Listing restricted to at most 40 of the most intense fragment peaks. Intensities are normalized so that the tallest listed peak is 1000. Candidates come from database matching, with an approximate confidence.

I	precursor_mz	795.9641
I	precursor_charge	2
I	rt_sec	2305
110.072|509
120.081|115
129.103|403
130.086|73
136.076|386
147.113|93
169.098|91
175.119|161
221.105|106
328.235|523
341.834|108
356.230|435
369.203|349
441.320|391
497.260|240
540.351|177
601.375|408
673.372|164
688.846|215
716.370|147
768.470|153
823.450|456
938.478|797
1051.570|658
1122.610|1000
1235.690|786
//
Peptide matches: {"KGGIIAIDNVLQHGR": "confident"}
Chemical formula: C69H119N23O20 | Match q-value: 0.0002
Identified fragments: 110.072 = immonium H, 169.098 = b2-NH3+, 175.119 = y1+, 328.235 = a4+, 356.230 = b4+, 369.203 = y3+, 497.260 = y4+, 540.351 = b6+, 768.470 = b8+, 823.450 = y7+, 938.478 = y8+, 1051.570 = y9+, 1122.610 = y10+, 1235.690 = y11+

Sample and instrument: The sample originates from Dictyostelium discoideum. The study identifies the PripA-TbcrA complex acting as a Rab GAP cascade during macropinosome maturation in Dictyostelium. Proteins bound to PripA-GFP were pulled down with anti-GFP beads, separated by SDS-PAGE, and each lane was cut into three slices for LC-MS/MS. enzyme=trypsin. Note that the data were acquired on Q Exactive with HCD fragmentation.